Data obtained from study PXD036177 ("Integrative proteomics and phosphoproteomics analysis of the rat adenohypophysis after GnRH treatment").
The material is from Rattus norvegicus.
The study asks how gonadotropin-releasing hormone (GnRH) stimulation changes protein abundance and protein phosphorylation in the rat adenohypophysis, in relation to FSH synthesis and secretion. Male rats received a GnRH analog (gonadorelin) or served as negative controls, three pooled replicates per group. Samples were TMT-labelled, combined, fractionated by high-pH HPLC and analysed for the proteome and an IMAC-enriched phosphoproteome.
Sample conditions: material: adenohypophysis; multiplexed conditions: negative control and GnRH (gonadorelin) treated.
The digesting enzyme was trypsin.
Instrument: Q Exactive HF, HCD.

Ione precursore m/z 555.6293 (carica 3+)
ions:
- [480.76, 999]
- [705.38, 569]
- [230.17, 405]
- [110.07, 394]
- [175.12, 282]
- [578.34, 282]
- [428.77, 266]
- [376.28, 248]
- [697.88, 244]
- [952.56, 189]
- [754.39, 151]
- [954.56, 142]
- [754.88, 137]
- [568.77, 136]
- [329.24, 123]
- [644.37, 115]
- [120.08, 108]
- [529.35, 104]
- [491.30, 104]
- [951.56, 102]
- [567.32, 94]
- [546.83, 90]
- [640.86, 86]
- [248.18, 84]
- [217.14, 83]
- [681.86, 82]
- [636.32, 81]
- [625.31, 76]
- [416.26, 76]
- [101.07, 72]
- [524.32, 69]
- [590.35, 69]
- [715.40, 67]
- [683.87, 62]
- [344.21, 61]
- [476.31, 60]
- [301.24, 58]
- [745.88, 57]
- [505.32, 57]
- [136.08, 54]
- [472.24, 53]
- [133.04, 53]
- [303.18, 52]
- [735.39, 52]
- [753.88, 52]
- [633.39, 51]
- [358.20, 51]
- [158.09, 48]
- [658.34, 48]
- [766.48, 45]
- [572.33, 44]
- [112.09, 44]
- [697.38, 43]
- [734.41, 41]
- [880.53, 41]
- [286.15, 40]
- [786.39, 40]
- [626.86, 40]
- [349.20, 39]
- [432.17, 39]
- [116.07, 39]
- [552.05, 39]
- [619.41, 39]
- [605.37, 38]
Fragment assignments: 175.12 is y1; 303.18 is y2; 416.26 is y3; 529.35 is y4; 644.37 is y5; 480.76 is y7(2+); 329.24 is b1; 476.31 is b2; 590.35 is b3; 705.38 is b4; 568.77 is b7(2+); 625.31 is b8(2+); 681.86 is b9(2+); 745.88 is b10(2+); 158.09 is y1-NH3; 286.15 is y2-NH3; 472.24 is y7-NH3(2+); 301.24 is a1; 432.17 is internal DC[+57.0215]R; 101.07 is Q immonium; 112.09 is R-NH3 immonium; 120.08 is F immonium; 133.04 is C(cam) immonium; 230.17 is whole tag
Assignment: [+229.1629]-VFNDC[+57.0215]RDIIQR, 0.99
PTMs: a TMT 6/10/11-plex tag on the N-terminus and carbamidomethylation on C5
Elemental formula: C68[13C]4H118N21[15N]O21S
Precursor mass error: -0.4 ppm
Intensity explained: 49%
Backbone bonds with an ion: 9 of 10
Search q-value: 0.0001
Measured neutral mass: 1663.866 Da
Order not fixed by the main ion series: C5-R6